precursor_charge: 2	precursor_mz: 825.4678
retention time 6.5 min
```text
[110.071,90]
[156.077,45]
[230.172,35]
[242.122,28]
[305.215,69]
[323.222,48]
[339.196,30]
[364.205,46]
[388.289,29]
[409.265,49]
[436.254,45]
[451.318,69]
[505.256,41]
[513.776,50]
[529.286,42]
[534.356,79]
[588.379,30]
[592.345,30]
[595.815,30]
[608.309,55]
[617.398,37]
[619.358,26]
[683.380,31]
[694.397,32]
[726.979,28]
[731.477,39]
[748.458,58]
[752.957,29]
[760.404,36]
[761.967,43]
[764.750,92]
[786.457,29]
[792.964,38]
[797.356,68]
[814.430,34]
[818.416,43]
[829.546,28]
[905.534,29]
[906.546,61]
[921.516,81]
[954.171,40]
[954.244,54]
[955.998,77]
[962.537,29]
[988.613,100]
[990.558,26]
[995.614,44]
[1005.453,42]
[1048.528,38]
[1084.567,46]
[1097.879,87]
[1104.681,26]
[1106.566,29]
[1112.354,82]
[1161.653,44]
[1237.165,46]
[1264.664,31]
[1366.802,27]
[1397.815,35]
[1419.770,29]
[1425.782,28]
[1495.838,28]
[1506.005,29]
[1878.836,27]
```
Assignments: 534.356 (y2-64), 451.318 (y1), 305.215 (whole tag), 436.254 (b1), 592.345 (b3), 905.534 (b6)
Ranking:
1. (+304.21)-MVGTVIM(+15.99)M(+15.99)K(+304.21) 0.90
Modifications: a TMTpro tag on the N-terminus, oxidation on M7, oxidation on M8 and a TMTpro tag on K9; Formula: C59[13C]14H130N12[15N]4O19S3; Theoretical neutral mass: 1648.9211 Da; Matched intensity: 11%; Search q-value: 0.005; From protein: Visinin-like protein 1 (VSNL1, P62760); Residues: 131-139; Species: Homo sapiens; Neutral mass: 1648.921 Da; Residues the ladder does not order: V2-G3, T4-I6

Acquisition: Sample species: Homo sapiens. Experimental condition: run type: fraction series; material: spinal cord tissue; extract: high-pH reversed-phase peptide fraction; fraction: 24. Enzyme used for proteolysis: trypsin. Instrument = Orbitrap Astral; fragmentation = HCD.